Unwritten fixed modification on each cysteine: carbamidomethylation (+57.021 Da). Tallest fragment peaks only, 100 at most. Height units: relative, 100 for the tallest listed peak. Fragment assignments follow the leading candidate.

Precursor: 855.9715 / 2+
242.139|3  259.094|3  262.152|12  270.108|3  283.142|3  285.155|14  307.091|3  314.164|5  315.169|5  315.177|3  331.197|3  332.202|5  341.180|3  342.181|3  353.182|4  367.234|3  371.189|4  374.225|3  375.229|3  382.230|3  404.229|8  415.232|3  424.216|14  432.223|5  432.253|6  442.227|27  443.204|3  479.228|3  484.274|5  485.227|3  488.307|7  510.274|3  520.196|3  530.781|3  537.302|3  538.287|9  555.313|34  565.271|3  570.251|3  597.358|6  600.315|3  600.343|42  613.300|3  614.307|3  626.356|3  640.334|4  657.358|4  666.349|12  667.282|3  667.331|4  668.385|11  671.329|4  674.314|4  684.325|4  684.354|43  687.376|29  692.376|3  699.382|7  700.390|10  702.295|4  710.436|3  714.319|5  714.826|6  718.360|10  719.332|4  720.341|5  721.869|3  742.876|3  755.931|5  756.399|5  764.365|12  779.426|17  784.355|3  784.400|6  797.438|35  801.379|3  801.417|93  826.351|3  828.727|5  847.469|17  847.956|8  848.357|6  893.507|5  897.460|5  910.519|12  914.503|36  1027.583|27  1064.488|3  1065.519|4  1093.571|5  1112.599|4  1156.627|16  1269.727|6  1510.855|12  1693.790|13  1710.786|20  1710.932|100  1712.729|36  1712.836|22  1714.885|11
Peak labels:
ion	m/z
y(2)	262.152
QLE-H2O internal	353.182
QLE internal	371.189
y(3)	375.229
y(4)-NH3	415.232
b(4)-H2O	424.216
y(4)	432.253
b(4)	442.227
LQLE internal	484.274
b(5)-H2O	537.302
b(5)-NH3	538.287
b(5)	555.313
y(6)	600.343
y(12)-H2O++	626.356
b(6)-H2O	666.349
b(6)-NH3	667.331
b(6)	684.354
y(7)	687.376
y(13)++	699.382
y(14)++	755.931
b(7)-H2O	779.426
y(8)-NH3	784.400
b(7)	797.438
y(8)	801.417
b(8)	910.519
y(9)	914.503
y(10)	1027.583
y(11)	1156.627
y(14)	1510.855
parent	1710.932
Top candidate: EALQLELINSPAGLSR
Conf.: confident
Alternatives: none
Molecular formula: C74H127N21O25
Error: -1.6 ppm
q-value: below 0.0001
Source protein: HPr kinase/phosphorylase (hprK, B2UMM0)
Neutral mass: 1709.928 Da
Residues the ladder does not order: E1-A2, P11-A12, S15-R16
Probable co-eluting peptide: ANVFSEANFEDEVLK, 2+, precursor 856.41. Ions: b(3) 285.155, b(4) 432.223, y(4) 488.307, b(7) 719.332

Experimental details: Taxon: Akkermansia muciniphila ATCC BAA-835. The protein sample was treated with trypsin for digestion. Run on timsTOF Pro.